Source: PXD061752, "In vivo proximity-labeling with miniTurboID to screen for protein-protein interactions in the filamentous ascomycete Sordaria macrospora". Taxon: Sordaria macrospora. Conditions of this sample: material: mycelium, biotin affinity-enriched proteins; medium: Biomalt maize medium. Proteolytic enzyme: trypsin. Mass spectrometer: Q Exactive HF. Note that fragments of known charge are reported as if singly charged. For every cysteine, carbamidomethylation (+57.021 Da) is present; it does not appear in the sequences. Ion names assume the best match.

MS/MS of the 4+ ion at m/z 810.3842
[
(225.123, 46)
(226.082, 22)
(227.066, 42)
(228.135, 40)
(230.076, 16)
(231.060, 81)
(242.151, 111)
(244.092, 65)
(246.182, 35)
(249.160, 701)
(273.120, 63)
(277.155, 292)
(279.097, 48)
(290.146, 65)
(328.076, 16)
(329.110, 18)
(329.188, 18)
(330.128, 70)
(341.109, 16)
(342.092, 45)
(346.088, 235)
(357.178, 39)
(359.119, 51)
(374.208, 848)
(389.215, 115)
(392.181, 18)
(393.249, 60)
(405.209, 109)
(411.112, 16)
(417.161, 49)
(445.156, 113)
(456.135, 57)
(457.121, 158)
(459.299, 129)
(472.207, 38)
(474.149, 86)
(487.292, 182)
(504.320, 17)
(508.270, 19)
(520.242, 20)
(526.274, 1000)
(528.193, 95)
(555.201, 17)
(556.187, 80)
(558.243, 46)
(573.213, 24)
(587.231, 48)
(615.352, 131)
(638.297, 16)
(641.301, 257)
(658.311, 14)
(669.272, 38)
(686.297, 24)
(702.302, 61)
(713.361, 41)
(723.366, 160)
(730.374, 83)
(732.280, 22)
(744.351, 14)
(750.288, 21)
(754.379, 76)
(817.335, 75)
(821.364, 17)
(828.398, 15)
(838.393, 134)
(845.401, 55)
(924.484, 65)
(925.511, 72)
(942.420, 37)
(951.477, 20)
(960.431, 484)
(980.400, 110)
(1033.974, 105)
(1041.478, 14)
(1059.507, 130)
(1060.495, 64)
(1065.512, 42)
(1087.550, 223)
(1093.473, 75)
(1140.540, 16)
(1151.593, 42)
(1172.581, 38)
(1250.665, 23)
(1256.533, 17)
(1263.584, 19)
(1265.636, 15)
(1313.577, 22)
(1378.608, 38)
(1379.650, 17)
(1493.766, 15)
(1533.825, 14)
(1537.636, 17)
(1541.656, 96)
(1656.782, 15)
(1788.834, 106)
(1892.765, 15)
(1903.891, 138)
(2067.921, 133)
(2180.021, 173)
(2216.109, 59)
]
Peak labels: 290.146 is y2 +DR; 389.215 is y3 +V; 526.274 is y4 +H; 641.301 is y5 +D; 754.379 is y6 +L; 924.484 is y8 +LG; 1087.550 is y9 +Y; 1788.834 is y15; 1903.891 is y16 +D; 1033.974 is y17 2+ +Y; 2180.021 is y18 +L; 374.208 is b3 +PIY; 487.292 is b4 +L; 615.352 is b5 +Q; 730.374 is b6 +D; 845.401 is b7 +D; 960.431 is b8 +D; 1059.507 is b9 +V; 1172.581 is b10 +L; 273.120 is y2-NH3; 508.270 is y4-H2O; 713.361 is b6-NH3; 942.420 is b8-H2O; 1041.478 is b9-H2O; 459.299 is a4; 231.060 is internal DD; 242.151 is internal LQ; 244.092 is internal QD; 249.160 is internal IY-CO; 277.155 is internal IY; 279.097 is internal YD; 330.128 is internal DDV; 346.088 is internal DDD; 357.178 is internal LQD; 359.119 is internal QDD; 392.181 is internal LYD; 417.161 is internal DTAE; 445.156 is internal DDDV; 472.207 is internal LQDD; 474.149 is internal QDDD; 520.242 is internal YLQD
Peptide call: PIYLQDDDVLYDTAEREDYLGLDHVDR (prob. 99%)
Modifications: none | Calculated monoisotopic mass: 3237.5102 Da | Mass error: -0.8 ppm | Protein's organism: Sordaria macrospora